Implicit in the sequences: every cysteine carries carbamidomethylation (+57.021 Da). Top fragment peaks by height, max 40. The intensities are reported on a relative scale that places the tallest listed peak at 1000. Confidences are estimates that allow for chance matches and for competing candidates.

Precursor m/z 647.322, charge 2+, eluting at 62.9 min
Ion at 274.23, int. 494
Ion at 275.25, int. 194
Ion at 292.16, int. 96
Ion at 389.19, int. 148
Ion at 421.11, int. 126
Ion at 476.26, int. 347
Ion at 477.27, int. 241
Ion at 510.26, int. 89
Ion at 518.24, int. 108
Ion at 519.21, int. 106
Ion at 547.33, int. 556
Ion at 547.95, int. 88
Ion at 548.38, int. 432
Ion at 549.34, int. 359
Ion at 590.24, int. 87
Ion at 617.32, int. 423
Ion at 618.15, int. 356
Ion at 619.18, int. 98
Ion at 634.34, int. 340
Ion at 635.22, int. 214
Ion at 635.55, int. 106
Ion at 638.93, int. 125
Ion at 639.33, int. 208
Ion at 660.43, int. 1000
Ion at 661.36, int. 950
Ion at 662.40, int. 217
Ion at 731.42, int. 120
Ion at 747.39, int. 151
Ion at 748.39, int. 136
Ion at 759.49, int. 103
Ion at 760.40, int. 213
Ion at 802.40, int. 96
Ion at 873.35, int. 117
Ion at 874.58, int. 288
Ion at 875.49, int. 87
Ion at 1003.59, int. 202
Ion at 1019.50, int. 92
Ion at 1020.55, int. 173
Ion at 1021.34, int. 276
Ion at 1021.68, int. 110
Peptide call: YGAENVIASDVR - 99%
Modified residues: none | Chemical formula: C55H88N16O20 | Calculated monoisotopic mass: 1292.6361 Da | Intensity explained: 42%
Annotation:
274.23 y2
389.19 y3
476.26 y4
547.33 y5
660.43 y6
759.49 y7
292.16 b3
421.11 b4
634.34 b6
747.39 b7
1020.55 b10
518.24 b5-NH3
617.32 b6-NH3

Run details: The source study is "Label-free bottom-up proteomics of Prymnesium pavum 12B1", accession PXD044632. Sampled organism(s): Prymnesium parvum. Sample details: strain: 12B1; material: lyophilized cell pellet; extract: tryptic peptides (urea/SDS lysate). Digest: trypsin. Acquisition: CID on Orbitrap Fusion. MS2 resolution: low (0.5 m/z tolerance).